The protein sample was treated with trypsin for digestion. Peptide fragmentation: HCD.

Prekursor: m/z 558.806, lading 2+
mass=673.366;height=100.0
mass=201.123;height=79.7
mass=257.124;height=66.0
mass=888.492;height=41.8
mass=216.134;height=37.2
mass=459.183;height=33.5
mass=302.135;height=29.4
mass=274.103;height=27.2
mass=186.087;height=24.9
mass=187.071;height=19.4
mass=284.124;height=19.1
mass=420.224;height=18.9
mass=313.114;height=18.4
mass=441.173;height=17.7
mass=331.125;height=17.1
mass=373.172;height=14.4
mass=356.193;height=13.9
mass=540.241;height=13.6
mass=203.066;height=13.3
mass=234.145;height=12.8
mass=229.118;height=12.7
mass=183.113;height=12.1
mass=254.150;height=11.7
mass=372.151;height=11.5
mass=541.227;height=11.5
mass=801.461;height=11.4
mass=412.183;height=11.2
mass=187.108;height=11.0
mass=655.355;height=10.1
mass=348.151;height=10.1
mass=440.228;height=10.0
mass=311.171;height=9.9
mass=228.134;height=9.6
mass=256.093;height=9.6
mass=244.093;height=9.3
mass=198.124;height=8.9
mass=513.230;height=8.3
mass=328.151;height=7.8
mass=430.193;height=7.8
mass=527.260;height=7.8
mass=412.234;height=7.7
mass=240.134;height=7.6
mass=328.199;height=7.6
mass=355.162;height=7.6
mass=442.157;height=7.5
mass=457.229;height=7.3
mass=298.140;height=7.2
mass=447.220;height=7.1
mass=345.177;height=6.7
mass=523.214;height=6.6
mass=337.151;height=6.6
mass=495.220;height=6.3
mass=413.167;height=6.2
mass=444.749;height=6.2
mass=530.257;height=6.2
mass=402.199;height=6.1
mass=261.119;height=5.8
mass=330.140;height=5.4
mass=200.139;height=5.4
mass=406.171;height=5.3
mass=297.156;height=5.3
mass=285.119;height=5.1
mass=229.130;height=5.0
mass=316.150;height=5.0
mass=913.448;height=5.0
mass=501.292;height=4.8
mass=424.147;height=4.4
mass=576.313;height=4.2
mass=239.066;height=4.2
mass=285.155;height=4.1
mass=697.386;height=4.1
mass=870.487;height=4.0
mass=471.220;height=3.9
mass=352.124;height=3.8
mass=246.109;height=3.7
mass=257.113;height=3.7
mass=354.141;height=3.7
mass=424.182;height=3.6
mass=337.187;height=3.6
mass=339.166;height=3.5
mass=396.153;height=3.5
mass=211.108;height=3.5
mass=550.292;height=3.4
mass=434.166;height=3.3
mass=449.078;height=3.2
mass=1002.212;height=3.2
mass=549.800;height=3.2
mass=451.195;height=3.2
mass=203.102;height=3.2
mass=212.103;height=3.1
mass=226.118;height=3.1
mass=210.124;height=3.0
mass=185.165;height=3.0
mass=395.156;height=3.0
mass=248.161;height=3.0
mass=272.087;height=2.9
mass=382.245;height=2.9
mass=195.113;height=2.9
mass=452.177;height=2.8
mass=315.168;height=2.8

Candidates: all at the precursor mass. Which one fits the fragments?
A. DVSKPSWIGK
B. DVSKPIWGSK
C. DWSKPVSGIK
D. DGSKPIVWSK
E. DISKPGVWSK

Answer: E, DISKPGVWSK. b and y ions matched to peaks: 2 for A, 3 for B, 1 for C, 4 for D and 12 for E.

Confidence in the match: 99%
Peak annotations: 201.123 a2 | 211.108 b2-H2O | 216.134 y2-H2O | 229.118 b2 | 234.145 y2 | 254.150 int PGV | 298.140 b3-H2O | 316.150 b3 | 337.187 y6²⁺ | 382.245 int KPGV | 420.224 y3 | 440.228 int PGVW | 444.749 y8²⁺ | 501.292 y9²⁺ | 527.260 int PGVWS | 549.800 prec-H2O²⁺ | 550.292 prec-NH3²⁺ | 576.313 y5 | 655.355 y6-H2O | 673.366 y6 | 697.386 b7 | 801.461 y7 | 870.487 y8-H2O | 888.492 y8